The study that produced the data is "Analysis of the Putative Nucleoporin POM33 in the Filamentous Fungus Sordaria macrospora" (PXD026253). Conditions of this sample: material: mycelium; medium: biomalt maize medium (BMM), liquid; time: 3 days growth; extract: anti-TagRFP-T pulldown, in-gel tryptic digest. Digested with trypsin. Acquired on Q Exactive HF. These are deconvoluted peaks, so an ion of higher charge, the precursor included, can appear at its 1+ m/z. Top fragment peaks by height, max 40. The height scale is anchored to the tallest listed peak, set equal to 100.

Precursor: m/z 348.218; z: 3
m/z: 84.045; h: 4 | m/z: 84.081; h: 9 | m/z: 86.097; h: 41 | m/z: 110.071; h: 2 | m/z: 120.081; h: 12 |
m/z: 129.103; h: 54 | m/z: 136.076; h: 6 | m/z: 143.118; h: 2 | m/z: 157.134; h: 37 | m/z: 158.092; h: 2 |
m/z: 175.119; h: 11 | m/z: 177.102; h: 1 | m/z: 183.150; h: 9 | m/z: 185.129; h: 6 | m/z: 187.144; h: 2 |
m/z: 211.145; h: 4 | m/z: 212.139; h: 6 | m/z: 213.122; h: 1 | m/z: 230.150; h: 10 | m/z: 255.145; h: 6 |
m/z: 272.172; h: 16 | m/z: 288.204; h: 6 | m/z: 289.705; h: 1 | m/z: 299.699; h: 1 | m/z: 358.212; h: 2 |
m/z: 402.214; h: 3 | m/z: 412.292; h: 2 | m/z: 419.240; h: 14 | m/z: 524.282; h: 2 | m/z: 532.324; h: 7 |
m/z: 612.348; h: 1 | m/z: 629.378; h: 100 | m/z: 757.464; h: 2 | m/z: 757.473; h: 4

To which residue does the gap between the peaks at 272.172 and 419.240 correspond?
For a gap of 147.068, the match is phenylalanine (F), with residue mass 147.068.

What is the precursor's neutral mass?
With 1.00728 as the proton mass, (m/z − 1.00728) × 3 = 1041.632 Da.

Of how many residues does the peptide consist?
9 residues.

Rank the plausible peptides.
1. AITKPIFPR (99%)

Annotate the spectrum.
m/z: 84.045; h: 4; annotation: unknown | m/z: 84.081; h: 9; annotation: imm. K-NH3 | m/z: 86.097; h: 41; annotation: imm. L/I | m/z: 110.071; h: 2; annotation: unknown | m/z: 120.081; h: 12; annotation: imm. F |
m/z: 129.103; h: 54; annotation: unknown | m/z: 136.076; h: 6; annotation: unknown | m/z: 143.118; h: 2; annotation: unknown | m/z: 157.134; h: 37; annotation: a2 | m/z: 158.092; h: 2; annotation: y1-NH3 |
m/z: 175.119; h: 11; annotation: y1 | m/z: 177.102; h: 1; annotation: unknown | m/z: 183.150; h: 9; annotation: int(PI-CO) | m/z: 185.129; h: 6; annotation: b2 | m/z: 187.144; h: 2; annotation: unknown |
m/z: 211.145; h: 4; annotation: int(PI) | m/z: 212.139; h: 6; annotation: int(TK-H2O) | m/z: 213.122; h: 1; annotation: unknown | m/z: 230.150; h: 10; annotation: int(TK) | m/z: 255.145; h: 6; annotation: y2-NH3 |
m/z: 272.172; h: 16; annotation: y2 | m/z: 288.204; h: 6; annotation: unknown | m/z: 289.705; h: 1; annotation: unknown | m/z: 299.699; h: 1; annotation: unknown | m/z: 358.212; h: 2; annotation: int(PIF) |
m/z: 402.214; h: 3; annotation: y3-NH3 | m/z: 412.292; h: 2; annotation: unknown | m/z: 419.240; h: 14; annotation: y3 | m/z: 524.282; h: 2; annotation: unknown | m/z: 532.324; h: 7; annotation: y4 |
m/z: 612.348; h: 1; annotation: y5-NH3 | m/z: 629.378; h: 100; annotation: y5 | m/z: 757.464; h: 2; annotation: unknown | m/z: 757.473; h: 4; annotation: y6